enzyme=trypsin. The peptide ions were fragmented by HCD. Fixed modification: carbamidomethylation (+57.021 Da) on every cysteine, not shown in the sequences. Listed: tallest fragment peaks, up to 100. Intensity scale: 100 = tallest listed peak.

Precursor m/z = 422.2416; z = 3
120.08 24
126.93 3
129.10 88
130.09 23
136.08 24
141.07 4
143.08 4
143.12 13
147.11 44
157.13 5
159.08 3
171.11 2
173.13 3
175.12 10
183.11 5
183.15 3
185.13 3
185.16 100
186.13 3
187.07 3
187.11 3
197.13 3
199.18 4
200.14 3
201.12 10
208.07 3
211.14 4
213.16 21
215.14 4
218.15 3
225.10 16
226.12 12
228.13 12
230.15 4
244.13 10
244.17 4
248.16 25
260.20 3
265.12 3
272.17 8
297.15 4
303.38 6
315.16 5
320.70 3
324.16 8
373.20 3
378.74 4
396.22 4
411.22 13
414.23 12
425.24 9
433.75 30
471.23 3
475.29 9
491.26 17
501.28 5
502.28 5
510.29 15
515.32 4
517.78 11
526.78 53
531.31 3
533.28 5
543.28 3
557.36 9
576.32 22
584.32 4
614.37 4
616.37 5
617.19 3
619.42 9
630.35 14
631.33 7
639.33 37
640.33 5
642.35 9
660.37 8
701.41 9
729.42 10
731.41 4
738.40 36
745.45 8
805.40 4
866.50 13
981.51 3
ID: LVADKVEVYTK, probability 99%
Molecular formula: C58H97N13O18
Theoretical neutral mass: 1263.7075 Da
Protein: Heat shock protein HSP 90-alpha 1 (hsp90a.1, A0A2B4RG70)
Protein positions: 142-152
Specificity: one end was not made by the enzyme
Ion assignments: 147.11 = y1; 248.16 = y2; 411.22 = y3; 510.29 = y4; 639.33 = y5; 738.40 = y6; 866.50 = y7; 433.75 = y7(2+); 981.51 = y8; 491.26 = y8(2+); 526.78 = y9(2+); 576.32 = y10(2+); 213.16 = b2; 129.10 = y1-H2O; 130.09 = y1-NH3; 230.15 = y2-H2O; 425.24 = y7-NH3(2+); 517.78 = y9-H2O(2+); 185.16 = a2; 143.12 = VA-CO internal; 159.08 = AD-CO internal; 171.11 = VA internal; 187.07 = AD internal; 244.13 = DK internal; 265.12 = YT internal; 315.16 = ADK internal; 414.23 = VADK internal; 136.08 = imm Y